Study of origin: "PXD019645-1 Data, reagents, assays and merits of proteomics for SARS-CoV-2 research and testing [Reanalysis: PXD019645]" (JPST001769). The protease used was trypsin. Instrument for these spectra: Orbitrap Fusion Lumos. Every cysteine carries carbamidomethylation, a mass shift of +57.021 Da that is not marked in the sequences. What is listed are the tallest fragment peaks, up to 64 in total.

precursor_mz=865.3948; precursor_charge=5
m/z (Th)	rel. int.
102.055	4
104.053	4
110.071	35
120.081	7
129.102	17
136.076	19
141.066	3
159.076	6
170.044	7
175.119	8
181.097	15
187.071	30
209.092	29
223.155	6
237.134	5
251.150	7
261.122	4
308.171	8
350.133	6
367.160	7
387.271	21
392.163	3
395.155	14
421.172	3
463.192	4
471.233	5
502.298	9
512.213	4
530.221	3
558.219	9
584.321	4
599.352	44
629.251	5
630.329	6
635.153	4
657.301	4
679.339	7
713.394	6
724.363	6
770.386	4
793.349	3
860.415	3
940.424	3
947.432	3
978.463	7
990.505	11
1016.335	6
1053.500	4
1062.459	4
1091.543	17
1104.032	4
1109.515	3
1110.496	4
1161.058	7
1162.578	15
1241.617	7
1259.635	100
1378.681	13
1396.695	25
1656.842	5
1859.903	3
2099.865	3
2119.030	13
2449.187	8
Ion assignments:
mz,ion
175.119,y1 +R
387.271,y3 +LV
502.298,y4 +D
599.352,y5 +P
713.394,y6 +N
990.505,y9 +GGY
1091.543,y10 +T
1162.578,y11 +A
1259.635,y12 +P
630.329,y12^2
1396.695,y13 +H
1656.842,y15 +FI
2119.030,y19
1161.058,y21^2 +DS
2449.187,y22 +K
1241.617,y12-H2O
1378.681,y13-H2O
209.092,b2-H2O
395.155,b4-H2O
558.219,b5-H2O
629.251,b6-H2O
978.463,b9-H2O
1109.515,b10-H2O
2099.865,b18-H2O
102.055,a1
141.066,int(TG-H2O)
159.076,int(TG)
187.071,int(GE)
223.155,int(HI-CO)
237.134,int(VH)
251.150,int(HI)
261.122,int(PY)
308.171,int(AVH)
350.133,int(GEY)
392.163,int(PYM)
421.172,int(GEYA)
471.233,int(YAVH)
104.053,imm M
110.071,imm H
120.081,imm F
136.076,imm Y
Shortlist:
1) EPGEYAVHIMCDDEDIKDSPYMAFIHPATGGYNPDLVR (good, 90%)
Modifications: only the fixed ones
Formula: C190H280N48O62S3
Monoisotopic mass: 4321.9395 Da
Mass error: -0.4 ppm
Share of listed intensity explained: 81%
Bond coverage: 14 of 37
Neutral mass: 4321.938 Da
Order not fixed by the main ion series: E1-I16, D18-S19, P20-A23, F24-I25, G30-Y32, L36-V37